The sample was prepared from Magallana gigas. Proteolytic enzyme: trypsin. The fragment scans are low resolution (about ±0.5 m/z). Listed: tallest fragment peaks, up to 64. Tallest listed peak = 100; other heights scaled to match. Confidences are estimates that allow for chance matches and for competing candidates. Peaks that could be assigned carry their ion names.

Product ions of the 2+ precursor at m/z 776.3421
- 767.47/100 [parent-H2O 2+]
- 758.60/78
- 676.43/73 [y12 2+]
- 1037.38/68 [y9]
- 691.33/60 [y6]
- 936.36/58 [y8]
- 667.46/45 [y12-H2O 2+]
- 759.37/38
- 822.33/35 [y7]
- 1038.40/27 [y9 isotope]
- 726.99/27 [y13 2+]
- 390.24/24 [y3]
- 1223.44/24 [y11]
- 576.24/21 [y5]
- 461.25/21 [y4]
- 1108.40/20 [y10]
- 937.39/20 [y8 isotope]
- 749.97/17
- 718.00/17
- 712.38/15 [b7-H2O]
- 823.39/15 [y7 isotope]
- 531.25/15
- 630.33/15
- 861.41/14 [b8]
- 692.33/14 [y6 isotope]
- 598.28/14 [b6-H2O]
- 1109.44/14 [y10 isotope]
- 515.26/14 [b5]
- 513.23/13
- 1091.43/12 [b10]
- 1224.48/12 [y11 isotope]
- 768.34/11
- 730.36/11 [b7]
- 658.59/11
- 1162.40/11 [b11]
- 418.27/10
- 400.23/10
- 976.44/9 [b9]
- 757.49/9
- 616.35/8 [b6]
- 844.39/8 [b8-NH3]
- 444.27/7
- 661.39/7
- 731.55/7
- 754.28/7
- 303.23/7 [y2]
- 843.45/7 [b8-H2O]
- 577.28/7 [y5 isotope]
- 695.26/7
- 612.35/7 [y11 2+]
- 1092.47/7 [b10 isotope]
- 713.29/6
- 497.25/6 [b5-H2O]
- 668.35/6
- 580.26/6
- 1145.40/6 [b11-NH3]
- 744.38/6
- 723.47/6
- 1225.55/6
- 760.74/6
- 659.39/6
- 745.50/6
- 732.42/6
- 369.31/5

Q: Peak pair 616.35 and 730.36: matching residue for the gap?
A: A gap of 114.01 fits asparagine (N), residue mass 114.04.

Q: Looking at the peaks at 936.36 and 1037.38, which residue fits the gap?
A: Measured gap 101.02 versus residue mass 101.05: a match to threonine (T).

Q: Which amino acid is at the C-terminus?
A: Arginine (R)

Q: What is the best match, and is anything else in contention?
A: {"VTQDATNMDDASQR": "firm"}

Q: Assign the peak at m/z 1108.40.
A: What appears at m/z 1108.40 is y10, namely the last 10 residues (ATNMDDASQR), charge 1+.